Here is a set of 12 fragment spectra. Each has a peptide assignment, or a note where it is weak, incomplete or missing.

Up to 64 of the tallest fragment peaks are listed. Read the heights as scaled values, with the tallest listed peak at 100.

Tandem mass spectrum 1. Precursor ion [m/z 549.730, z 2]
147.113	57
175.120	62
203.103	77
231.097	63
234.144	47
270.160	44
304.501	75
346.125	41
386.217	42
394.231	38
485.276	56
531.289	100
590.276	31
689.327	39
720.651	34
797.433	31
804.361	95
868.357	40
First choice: TEDYGM[+15.9949]GPGR 99%
Molecular formula: C44H67N13O18S
Theoretical neutral mass: 1097.4448 Da
Residues whose order the peaks leave open: T1-E2, G5-M6, G7-G9
Matched peaks:
175.120,y1
203.103,a2
231.097,b2
346.125,b3
386.217,y4
590.276,y6
804.361,y8-CH4SO
868.357,y8

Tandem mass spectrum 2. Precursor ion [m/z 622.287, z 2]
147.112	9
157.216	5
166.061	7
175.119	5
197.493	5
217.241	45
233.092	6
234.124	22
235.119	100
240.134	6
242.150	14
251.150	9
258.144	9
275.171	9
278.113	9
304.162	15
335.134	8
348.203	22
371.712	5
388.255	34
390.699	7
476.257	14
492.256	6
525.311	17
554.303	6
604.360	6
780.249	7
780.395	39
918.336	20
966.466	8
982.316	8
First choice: YNGEPEHIER 99%
Molecular formula: C53H78N16O19
Theoretical neutral mass: 1242.5629 Da
Residues whose order the peaks leave open: Y1-N2, P5-E6, H7-I8
Matched peaks:
175.119,y1
278.113,b2
304.162,y2
335.134,b3
390.699,y6(2+)
554.303,y4
780.395,y6
966.466,y8

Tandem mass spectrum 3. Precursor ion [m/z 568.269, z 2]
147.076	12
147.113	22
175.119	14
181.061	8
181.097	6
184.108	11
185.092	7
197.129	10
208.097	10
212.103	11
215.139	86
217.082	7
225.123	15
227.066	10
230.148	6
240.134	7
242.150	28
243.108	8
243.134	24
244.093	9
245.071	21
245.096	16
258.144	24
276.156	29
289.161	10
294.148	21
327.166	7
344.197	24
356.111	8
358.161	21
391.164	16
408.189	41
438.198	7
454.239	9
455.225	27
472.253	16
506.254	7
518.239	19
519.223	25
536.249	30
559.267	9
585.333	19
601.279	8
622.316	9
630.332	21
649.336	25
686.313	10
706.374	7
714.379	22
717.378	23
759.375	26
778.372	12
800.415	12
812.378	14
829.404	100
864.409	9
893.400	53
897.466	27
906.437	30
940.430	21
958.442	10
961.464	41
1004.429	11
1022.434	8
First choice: SSPM[+15.9949]VQVDEK 90%
Molecular formula: C46H78N12O19S
Theoretical neutral mass: 1134.5227 Da
Residues whose order the peaks leave open: V5-D8
Matched peaks:
147.076,a2
147.113,y1
258.144,y2-H2O
276.156,y2
559.267,precursor-H2O(2+)
601.279,y5-NH3
717.378,y6
800.415,y7-CH4SO
864.409,y7
897.466,y8-CH4SO
961.464,y8

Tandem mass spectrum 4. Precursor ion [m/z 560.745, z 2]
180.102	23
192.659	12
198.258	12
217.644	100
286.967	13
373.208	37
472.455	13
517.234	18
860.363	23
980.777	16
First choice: IM[+15.9949]NEEDPEK 90%
Molecular formula: C45H73N11O20S
Theoretical neutral mass: 1119.4754 Da
Residues whose order the peaks leave open: I1-M2, N3-D6, P7-K9
Matched peaks:
373.208,y3
860.363,y7

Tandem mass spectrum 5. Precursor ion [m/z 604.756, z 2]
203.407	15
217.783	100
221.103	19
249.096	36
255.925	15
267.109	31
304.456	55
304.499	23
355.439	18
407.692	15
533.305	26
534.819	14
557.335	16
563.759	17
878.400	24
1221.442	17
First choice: EHM[+15.9949]M[+15.9949]DGVTTR 60%
Matched peaks:
249.096,b2-H2O
267.109,b2
533.305,y5
878.400,y8-CH4SO

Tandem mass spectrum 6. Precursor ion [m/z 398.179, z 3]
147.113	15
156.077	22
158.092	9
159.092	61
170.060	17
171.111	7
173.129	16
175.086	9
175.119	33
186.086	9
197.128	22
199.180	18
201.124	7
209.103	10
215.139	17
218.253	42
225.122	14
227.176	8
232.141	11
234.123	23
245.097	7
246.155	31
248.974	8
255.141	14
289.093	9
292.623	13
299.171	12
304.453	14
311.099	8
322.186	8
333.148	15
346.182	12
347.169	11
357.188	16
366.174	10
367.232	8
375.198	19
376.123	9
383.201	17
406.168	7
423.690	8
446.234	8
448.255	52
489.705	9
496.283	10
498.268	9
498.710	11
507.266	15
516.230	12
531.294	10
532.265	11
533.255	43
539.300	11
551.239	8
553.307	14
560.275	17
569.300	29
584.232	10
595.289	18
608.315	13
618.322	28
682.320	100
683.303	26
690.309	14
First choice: TFTM[+15.9949]SVSEM[+15.9949]K 90%
Molecular formula: C49H81N11O19S2
Theoretical neutral mass: 1191.5152 Da
Residues whose order the peaks leave open: T1-S5, S7-M9
Matched peaks:
147.113,y1
406.168,y3-NH3
584.232,b5
683.303,b6

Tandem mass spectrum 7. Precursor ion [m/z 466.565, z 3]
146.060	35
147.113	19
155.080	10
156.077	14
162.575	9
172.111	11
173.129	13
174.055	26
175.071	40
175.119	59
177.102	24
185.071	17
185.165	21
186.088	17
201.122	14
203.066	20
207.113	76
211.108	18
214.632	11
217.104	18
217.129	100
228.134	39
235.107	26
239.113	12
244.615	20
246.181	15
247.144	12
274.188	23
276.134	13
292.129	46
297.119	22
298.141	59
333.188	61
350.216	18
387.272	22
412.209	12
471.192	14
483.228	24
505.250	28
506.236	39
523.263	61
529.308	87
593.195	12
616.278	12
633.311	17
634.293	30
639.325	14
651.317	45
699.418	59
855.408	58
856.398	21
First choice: [-17.0265]-QQIQNDLNQWK 90%
Molecular formula: C61H92N18O20
Theoretical neutral mass: 1396.6735 Da
Residues whose order the peaks leave open: Q1-I3, Q4-Q9
Matched peaks:
147.113,y1
333.188,y2
523.263,y8(2+)

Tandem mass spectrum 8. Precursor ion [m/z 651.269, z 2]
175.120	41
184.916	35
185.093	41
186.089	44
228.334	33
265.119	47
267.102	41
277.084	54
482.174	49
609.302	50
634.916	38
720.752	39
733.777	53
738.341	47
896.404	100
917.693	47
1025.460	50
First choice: M[+15.9949]EESAEYEAAR 99%
Molecular formula: C52H80N14O23S
Theoretical neutral mass: 1300.5241 Da
Residues whose order the peaks leave open: M1-E2, S4-A5, Y7-A10
Matched peaks:
175.120,y1
277.084,b2
609.302,y5
738.341,y6
896.404,y8
1025.460,y9

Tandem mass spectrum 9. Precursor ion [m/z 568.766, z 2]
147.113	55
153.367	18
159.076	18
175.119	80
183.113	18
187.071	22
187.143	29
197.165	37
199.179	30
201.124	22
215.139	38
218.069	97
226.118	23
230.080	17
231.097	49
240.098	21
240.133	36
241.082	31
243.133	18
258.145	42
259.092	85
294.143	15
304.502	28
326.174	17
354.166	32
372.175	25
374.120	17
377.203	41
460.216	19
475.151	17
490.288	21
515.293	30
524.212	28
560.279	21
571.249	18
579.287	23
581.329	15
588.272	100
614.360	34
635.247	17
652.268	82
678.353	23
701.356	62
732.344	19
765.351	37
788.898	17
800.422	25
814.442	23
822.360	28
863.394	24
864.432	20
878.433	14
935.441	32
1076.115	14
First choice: EELIQSM[+15.9949]DR 99%
Molecular formula: C45H77N13O19S
Theoretical neutral mass: 1135.5179 Da
Residues whose order the peaks leave open: S6-D8
Matched peaks:
175.119,y1
231.097,a2
241.082,b2-H2O
259.092,b2
354.166,b3-H2O
372.175,b3
460.216,y4-CH4SO
524.212,y4
588.272,y5-CH4SO
635.247,y5-NH3
652.268,y5
701.356,y6-CH4SO
765.351,y6
814.442,y7-CH4SO
878.433,y7

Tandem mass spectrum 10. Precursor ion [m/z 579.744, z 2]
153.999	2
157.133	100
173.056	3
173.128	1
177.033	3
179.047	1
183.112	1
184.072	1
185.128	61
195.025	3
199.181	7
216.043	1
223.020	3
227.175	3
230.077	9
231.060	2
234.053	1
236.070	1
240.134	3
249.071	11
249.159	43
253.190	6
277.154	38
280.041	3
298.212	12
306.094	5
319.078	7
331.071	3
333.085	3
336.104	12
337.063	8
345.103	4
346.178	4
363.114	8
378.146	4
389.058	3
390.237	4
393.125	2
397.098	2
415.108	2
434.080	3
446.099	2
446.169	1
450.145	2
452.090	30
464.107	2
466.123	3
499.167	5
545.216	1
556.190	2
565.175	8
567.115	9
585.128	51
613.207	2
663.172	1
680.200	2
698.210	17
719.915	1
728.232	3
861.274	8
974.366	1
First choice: ALDDMDHEGR 60%
Matched peaks:
157.133,a2
185.128,b2
974.366,y8

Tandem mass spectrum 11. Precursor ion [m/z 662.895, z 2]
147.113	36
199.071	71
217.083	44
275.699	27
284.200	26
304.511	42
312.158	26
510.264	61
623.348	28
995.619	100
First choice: TDLAKLLIFYK 90%
Molecular formula: C65H105N13O16
Theoretical neutral mass: 1323.7802 Da
Residues whose order the peaks leave open: T1-D2, A4-Y10
Matched peaks:
147.113,y1
199.071,b2-H2O
217.083,b2
312.158,b3-H2O
995.619,y8

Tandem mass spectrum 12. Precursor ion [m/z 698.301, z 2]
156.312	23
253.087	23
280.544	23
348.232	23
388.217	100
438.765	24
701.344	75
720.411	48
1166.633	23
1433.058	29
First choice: ETSM[+15.9949]TEPSEPGSK 60%
Matched peaks:
388.217,y4
701.344,y7

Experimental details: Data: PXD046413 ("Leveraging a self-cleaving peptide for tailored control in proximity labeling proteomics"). The sample was prepared from Homo sapiens. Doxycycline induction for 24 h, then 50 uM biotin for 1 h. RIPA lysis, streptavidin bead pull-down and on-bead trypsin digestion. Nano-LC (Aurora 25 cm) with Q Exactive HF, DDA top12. The digestion used trypsin. Spectrometer: Q Exactive HF. Multiply charged fragments may be listed at their singly charged m/z, since the data were charge-deconvoluted.